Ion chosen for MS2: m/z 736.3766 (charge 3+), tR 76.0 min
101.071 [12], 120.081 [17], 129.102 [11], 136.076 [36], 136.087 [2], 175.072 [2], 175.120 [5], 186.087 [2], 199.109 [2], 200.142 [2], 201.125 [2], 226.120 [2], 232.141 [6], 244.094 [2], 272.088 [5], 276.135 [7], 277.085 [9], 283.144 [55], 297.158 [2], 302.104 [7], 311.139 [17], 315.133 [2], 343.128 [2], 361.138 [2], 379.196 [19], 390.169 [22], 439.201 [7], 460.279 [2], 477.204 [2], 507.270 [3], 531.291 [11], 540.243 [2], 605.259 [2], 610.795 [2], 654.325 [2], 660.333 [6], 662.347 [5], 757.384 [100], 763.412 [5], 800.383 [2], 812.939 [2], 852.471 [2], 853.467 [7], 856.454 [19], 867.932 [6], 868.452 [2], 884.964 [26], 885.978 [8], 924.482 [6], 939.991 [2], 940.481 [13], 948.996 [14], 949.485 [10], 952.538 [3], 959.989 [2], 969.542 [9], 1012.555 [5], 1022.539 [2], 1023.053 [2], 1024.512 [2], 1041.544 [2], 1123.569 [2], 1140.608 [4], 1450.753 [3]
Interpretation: YFQGSVNEANKLVPEGIEGR (confidence 0.50); or YFQSGVNEANKLVPEGIEGR (confidence 0.50)
Neutral mass: 2206.108 Da
Annotated peaks, assuming the first: 101.07 imm Q, 120.08 imm F, 136.08 imm Y, 175.12 y1, 186.09 QG internal, 232.14 y2, 244.09 NE internal, 276.14 FQ internal, 283.14 a2, 311.14 b2, 315.13 NEA internal, 379.20 y7 2+, 439.20 b3, 531.29 y5, 610.80 b11-H2O 2+, 660.33 y6, 757.38 y7, 763.41 y14 2+, 812.94 y15 2+, 856.45 y8, 884.96 y17 2+, 939.99 y18-H2O 2+, 940.48 y18-NH3 2+, 949.00 y18 2+, 969.54 y9, 1022.54 y19 2+, 1450.75 b13

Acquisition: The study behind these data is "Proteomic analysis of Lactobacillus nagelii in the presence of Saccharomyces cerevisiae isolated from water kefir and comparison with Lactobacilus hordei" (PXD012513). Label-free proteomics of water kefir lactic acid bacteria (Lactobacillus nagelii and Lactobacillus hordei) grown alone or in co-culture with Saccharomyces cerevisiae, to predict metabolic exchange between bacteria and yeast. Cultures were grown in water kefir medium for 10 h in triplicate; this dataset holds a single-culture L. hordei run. The sample: organism: Liquorilactobacillus hordei; strain: TMW 1.1822; material: whole culture cells; treatment: none (single culture); time: 10 hour; medium: water kefir medium. For digestion, trypsin was used. Mass spectrometer: Q Exactive HF. Fragmentation method: HCD.